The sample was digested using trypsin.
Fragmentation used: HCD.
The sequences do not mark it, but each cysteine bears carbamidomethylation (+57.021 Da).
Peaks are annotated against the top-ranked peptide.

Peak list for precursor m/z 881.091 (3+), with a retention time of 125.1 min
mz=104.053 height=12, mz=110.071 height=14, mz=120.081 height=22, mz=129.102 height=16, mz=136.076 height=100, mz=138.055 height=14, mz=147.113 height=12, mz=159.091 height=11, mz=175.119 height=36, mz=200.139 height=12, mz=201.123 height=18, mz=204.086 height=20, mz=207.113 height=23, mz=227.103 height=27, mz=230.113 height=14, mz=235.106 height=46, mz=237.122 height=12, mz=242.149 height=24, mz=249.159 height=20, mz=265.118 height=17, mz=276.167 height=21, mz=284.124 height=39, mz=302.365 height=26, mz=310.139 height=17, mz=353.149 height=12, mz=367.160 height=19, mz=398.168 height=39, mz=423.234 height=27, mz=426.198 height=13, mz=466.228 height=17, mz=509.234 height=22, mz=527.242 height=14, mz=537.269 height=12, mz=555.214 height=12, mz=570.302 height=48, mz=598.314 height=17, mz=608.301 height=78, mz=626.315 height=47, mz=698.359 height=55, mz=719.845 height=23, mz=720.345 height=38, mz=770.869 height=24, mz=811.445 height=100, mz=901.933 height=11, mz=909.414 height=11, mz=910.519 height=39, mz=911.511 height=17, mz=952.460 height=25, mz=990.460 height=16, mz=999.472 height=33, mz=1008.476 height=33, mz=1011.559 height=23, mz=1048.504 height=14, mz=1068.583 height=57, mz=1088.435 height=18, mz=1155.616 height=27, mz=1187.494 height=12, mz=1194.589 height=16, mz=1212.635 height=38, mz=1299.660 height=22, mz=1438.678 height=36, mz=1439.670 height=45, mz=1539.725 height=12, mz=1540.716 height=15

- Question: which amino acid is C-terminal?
  R, arginine.

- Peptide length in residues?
  Its length is 27 residues.

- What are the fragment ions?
  175.119 (y1 +R), 276.167 (y2 +T), 423.234 (y3 +F), 570.302 (y4 +F), 698.359 (y5 +Q), 811.445 (y6 +L), 910.519 (y7 +V), 1011.559 (y8 +T), 1068.583 (y9 +G), 1155.616 (y10 +S), 1212.635 (y11 +G), 1299.660 (y12 +S), 1008.476 (y20²⁺), 426.198 (b5), 527.242 (b6 +T), 626.315 (b7 +V), 598.314 (y11-NH3²⁺), 999.472 (y20-H2O²⁺), 509.234 (b6-H2O), 608.301 (b7-H2O), 201.123 (int(TV)), 227.103 (int(PE)), 242.149 (int(LQ)), 284.124 (int(GPE)), 104.053 (imm M), 120.081 (imm F), 911.511 (y7 13C)

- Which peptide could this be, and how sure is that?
  - AAGPETVPGEMGTGSSGSGTVLQFFTR - confident